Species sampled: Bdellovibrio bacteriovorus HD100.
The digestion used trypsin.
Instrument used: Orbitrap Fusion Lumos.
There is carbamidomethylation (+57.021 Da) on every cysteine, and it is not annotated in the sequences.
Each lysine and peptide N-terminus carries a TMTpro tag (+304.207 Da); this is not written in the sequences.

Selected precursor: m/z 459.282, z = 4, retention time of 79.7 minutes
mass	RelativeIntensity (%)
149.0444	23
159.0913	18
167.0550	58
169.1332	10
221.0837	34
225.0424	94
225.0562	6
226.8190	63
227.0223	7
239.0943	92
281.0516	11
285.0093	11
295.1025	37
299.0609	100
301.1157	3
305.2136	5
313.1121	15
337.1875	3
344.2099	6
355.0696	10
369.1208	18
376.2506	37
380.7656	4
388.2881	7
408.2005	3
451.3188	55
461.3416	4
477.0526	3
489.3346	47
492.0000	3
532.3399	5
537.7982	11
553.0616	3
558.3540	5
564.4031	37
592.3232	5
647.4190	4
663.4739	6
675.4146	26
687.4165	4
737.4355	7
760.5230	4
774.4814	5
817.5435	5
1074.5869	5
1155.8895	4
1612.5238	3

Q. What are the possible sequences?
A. AIWVDQGPVLK (high)

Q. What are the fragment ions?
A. 451.3188 -> y1, 489.3346 -> b2, 564.4031 -> y2, 376.2506 -> b1, 675.4146 -> b3, 159.0913 -> immonium W, 663.4739 -> y3, 774.4814 -> b4, 817.5435 -> y5, 305.2136 -> cleaved tag, 1074.5869 -> b7, 380.7656 -> y4++, 647.4190 -> a3, 760.5230 -> y4, 461.3416 -> a2, 301.1157 -> int DQG

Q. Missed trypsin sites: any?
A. No, none.

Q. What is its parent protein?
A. Large ribosomal subunit protein uL22 (rplV, Q6MJ19), residues 73 to 83.

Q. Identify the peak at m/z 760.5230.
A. At m/z 760.5230: y4, corresponding to the last 4 residues (PVLK), charge 1+.

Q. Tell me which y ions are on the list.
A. y1, y2, y3, y4 and y5.